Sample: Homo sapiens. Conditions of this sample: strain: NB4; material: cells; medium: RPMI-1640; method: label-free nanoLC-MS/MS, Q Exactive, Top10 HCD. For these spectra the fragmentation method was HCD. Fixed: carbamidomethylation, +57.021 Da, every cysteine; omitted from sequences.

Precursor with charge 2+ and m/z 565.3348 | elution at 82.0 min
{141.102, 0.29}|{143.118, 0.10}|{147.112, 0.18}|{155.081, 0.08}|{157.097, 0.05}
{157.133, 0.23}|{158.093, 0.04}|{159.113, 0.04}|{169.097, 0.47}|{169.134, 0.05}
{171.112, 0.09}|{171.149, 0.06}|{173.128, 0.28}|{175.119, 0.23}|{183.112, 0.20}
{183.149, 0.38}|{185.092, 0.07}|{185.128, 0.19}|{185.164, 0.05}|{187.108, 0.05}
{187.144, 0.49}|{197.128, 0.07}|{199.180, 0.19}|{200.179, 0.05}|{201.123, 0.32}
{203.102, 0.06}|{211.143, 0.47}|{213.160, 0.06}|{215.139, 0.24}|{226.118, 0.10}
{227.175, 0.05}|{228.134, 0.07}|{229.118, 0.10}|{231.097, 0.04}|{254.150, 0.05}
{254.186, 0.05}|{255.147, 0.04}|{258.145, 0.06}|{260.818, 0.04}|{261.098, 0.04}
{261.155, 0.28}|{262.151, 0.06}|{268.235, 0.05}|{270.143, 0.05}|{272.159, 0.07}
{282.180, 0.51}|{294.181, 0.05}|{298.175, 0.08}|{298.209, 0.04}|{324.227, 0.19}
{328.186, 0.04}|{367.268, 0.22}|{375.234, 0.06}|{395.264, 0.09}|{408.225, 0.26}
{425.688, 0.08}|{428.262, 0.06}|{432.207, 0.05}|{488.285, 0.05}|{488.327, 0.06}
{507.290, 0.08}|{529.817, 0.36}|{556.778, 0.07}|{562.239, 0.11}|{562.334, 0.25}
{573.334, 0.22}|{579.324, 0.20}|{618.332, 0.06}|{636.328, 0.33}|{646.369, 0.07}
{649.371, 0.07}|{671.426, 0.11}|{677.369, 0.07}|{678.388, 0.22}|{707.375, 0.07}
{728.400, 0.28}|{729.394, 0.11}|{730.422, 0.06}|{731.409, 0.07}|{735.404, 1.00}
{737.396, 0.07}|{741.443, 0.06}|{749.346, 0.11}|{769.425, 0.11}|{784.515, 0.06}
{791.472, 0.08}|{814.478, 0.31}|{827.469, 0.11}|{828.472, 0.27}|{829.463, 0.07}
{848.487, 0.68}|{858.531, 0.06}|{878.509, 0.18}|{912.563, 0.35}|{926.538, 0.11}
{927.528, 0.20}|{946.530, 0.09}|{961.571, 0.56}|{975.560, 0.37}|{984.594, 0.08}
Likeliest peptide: APLIVEVFNK 99%
Formula: C54H88N12O14
Theoretical neutral mass: 1128.6543 Da
Mass error: +0.7 ppm
Share of listed intensity explained: 35%
Bonds covered: 9 of 9
Observed mass: 1128.655 Da
Fragment matches:
mz,ion
735.404,y6+
848.487,y7+
961.571,y8+
282.180,b3+
169.097,b2+
529.817,y9++
636.328,y5+
141.102,a2+
261.155,y2+
408.225,y3+
367.268,a4+
324.227,internal PLI
147.112,y1+
395.264,b4+
507.290,y4+
254.186,a3+
328.186,internal VEV